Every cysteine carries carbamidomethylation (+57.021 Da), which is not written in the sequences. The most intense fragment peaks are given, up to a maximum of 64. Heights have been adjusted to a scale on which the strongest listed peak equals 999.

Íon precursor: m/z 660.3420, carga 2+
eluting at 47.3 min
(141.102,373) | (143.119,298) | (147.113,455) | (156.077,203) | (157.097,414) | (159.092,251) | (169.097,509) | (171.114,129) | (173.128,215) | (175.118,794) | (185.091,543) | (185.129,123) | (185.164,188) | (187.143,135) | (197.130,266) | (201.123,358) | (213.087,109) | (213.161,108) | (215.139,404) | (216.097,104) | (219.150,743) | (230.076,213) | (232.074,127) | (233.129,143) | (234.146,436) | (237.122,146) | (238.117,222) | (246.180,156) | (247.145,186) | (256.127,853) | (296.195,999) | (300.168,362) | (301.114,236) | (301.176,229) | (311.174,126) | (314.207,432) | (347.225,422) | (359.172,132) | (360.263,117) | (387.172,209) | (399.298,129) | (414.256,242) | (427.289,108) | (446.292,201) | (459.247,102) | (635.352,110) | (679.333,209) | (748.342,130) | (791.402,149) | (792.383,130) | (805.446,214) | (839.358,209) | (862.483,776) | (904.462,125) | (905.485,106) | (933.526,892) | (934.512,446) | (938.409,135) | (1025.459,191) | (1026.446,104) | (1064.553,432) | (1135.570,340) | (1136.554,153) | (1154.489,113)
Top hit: SPAMAGGLFAIER - 0.99
Mods: none
Elemental formula: C58H94N16O17S
Calculated monoisotopic mass: 1318.6704 Da
Error: -0.7 ppm
Backbone bonds with an ion: 7 of 12
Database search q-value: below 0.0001
From protein: N-acetylgalactosaminyltransferase 7 (GALNT7, Q86SF2)
Neutral mass: 1318.669 Da
Ion assignments:
933.526  y9
256.127  b3
175.118  y1
862.483  y8
185.091  b2
1064.553  y10
157.097  a2
238.117  b3-H2O
805.446  y7
387.172  b4
359.172  a4
635.352  y5

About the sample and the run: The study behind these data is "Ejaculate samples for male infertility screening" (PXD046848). The sample was taken from Homo sapiens. Conditions of this sample: material: whole ejaculate; clinical group: healthy normozoospermic fertile. For digestion, trypsin was used. MS instrument: Q Exactive HF.